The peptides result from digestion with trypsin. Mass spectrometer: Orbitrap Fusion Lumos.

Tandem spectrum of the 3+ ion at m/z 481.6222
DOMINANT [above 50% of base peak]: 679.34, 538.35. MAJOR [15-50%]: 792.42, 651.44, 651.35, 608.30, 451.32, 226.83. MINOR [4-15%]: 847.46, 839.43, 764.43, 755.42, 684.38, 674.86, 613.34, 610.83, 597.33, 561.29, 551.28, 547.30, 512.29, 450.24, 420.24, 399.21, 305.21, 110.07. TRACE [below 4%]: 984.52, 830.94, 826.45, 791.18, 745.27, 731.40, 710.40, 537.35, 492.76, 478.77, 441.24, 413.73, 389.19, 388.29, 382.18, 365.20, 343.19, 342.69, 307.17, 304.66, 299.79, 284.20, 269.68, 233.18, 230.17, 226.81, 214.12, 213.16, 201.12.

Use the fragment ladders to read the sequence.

Precursor at m/z 481.6222 and 3+, hence neutral mass 1441.845 Da.

y series | from C-terminus | start H2O + H+ (19.018):
y1 451.32: +432.30 = K(+304.21)
y2 538.35: +87.03 = S
y3 651.44: +113.09 = L/I
The whole peptide (MH+) lies 791.41 above the last y ion, matching a gap that this step does not resolve

b ladder as read from the N-terminus, with a proton (1.007) as the base:
b1 420.24: +419.23 = D with the terminal +304.21
b2 551.28: +131.04 = M
b3 608.30: +57.02 = G
b4 679.34: +71.04 = A
b5 792.42: +113.08 = L/I
From: last b ion; to: whole peptide (MH+ - H2O); difference: 632.42 = a gap that this step does not resolve

matched_peptide = (tmtpro)-DMGAIISK(tmtpro); calculated_mass = 1441.846 Da. Telling L from I takes more than these masses.

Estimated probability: 0.99
Assignments:
451.32 → y(1)
538.35 → y(2)
269.68 → y(2)++
651.44 → y(3)
420.24 → b(1)
551.28 → b(2)
608.30 → b(3)
679.34 → b(4)
792.42 → b(5)
651.35 → a(4)
764.43 → a(5)
201.12 → int. IS
305.21 → tag ion
Probable second peptide in the scan: (tmtpro)-YELHHHVQITDPAIVAAATLSHR, charge 6, m/z 481.43; its peaks: y(3) 399.21, y(4) 512.29, y(5) 613.34, y(6) 684.38, b(3) 710.40, y(7) 755.42, y(8) 826.45, b(4) 847.46, b(5) 984.52